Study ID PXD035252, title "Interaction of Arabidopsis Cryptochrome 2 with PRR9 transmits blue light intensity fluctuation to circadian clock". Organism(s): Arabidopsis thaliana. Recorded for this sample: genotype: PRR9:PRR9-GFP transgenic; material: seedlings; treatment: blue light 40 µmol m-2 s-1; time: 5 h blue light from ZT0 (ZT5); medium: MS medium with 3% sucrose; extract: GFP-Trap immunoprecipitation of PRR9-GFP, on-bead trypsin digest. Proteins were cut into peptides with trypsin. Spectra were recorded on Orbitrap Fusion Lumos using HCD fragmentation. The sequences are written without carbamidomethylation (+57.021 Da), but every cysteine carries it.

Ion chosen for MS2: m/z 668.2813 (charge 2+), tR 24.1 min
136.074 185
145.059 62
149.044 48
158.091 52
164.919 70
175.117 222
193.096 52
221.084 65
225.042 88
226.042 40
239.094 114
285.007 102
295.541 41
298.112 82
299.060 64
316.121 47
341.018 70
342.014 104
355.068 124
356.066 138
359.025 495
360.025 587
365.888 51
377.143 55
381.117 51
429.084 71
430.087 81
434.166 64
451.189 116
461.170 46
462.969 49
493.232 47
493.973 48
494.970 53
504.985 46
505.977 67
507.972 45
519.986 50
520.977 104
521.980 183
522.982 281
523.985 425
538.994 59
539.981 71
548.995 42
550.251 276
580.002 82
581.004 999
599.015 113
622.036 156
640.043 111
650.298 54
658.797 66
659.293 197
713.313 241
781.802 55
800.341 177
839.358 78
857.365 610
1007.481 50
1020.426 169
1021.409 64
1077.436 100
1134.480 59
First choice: SGGGGYGSYGSSSGR (confidence 99%)
Molecular formula: C53H78N18O23; Precursor neutral mass: 1334.548 Da; Order not fixed by the main ion series: S1-G2, S11-G14
Explained peaks: 175.117 y1 +R, 493.232 y5, 550.251 y6 +G, 713.313 y7 +Y, 800.341 y8 +S, 857.365 y9 +G, 1020.426 y10 +Y, 145.059 b2 +SG, 316.121 b5 +GGG, 158.091 y1-NH3, 839.358 y9-H2O, 298.112 b5-H2O, 461.170 b6-H2O, 136.074 Y immonium